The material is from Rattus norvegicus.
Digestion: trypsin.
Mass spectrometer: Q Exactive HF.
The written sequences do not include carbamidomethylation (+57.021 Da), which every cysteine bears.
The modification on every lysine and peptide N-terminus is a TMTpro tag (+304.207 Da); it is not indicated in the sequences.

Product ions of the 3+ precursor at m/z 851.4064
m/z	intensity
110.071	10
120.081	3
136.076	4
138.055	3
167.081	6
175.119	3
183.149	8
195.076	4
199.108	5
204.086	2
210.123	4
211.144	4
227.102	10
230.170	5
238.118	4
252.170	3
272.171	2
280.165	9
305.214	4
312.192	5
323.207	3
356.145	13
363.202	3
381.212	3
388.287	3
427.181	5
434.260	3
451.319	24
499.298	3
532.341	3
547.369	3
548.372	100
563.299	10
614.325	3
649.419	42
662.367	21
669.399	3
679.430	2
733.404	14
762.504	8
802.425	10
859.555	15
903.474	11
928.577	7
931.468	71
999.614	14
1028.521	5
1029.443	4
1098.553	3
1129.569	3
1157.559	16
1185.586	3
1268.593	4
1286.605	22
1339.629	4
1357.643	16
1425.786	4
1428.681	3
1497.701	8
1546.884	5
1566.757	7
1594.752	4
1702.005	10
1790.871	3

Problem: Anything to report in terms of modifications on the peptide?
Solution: Yes, list phosphorylation on S5 and phosphorylation on S12.

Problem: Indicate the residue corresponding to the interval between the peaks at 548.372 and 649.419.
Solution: The residue matching the gap of 101.047 is threonine (T), residue mass 101.048.

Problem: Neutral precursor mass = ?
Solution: 2551.197 Da, obtained as 3 × (m/z − 1.00728).

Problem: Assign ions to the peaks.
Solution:
y1 451.319
y2 548.372
y3 649.419
y4 762.504
y5 859.555
b1 434.260
b2 563.299
b3 662.367
b4 733.404
b6 1029.443
y6-H3PO4 928.577
y7-H3PO4 999.614
y11-H3PO4 1425.786
b5-H3PO4 802.425
b6-H3PO4 931.468
b7-H3PO4 1028.521
b8-H3PO4 1157.559
b9-H3PO4 1286.605
b10-H3PO4 1357.643
b11-H3PO4 1428.681
internal PI-CO 183.149
internal TP 199.108
internal PI 211.144
internal EP 227.102
internal PIT 312.192
internal EPE 356.145
internal PEEA 427.181
whole tag 305.214

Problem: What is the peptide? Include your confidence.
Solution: EEVAS(ph)EPEEAAS(ph)PITPK
Estimated confidence: near certain, 99%

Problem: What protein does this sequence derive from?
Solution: Nucleolar protein 56 (Nop56, F7FCF9), residues 539 to 555; the same sequence is also encoded elsewhere (other genes: 1).

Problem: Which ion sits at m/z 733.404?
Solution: The ion observed at m/z 733.404 is b4. It represents the first 4 residues (EEVA), charge 1+.